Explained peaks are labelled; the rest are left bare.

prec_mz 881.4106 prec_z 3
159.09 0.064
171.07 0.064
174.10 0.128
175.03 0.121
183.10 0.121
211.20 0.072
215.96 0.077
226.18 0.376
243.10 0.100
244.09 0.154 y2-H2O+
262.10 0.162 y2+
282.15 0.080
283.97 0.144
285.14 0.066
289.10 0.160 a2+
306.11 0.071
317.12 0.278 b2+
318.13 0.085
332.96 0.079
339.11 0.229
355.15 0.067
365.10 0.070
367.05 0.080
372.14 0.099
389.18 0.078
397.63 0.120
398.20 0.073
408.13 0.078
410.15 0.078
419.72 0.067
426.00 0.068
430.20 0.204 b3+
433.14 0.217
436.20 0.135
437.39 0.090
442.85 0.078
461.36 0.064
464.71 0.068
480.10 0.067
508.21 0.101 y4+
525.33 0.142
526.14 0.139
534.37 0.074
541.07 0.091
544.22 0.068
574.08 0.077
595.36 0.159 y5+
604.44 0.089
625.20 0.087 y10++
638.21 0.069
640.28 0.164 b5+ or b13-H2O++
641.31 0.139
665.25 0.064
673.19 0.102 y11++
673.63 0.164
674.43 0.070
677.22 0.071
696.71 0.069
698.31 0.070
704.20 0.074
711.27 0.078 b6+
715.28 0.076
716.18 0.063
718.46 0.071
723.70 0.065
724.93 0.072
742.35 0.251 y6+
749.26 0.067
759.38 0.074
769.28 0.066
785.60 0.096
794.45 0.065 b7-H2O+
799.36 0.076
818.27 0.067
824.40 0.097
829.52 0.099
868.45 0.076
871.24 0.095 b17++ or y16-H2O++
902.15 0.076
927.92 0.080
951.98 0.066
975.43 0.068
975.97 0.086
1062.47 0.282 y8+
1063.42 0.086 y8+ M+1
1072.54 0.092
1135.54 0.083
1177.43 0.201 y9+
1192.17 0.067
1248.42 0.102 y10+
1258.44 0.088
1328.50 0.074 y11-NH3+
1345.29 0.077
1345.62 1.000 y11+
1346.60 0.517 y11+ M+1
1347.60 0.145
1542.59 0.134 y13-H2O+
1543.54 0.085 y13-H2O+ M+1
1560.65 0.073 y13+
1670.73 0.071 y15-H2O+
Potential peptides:
1. (cam)-VC(cam)LPLATAAGANTPADC(cam)C(cam)FSFVSR (likely, 75%)

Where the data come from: The enzyme used for digestion was trypsin. Fragmented using HCD. Fragment masses are of low resolution, good to about 0.5 m/z.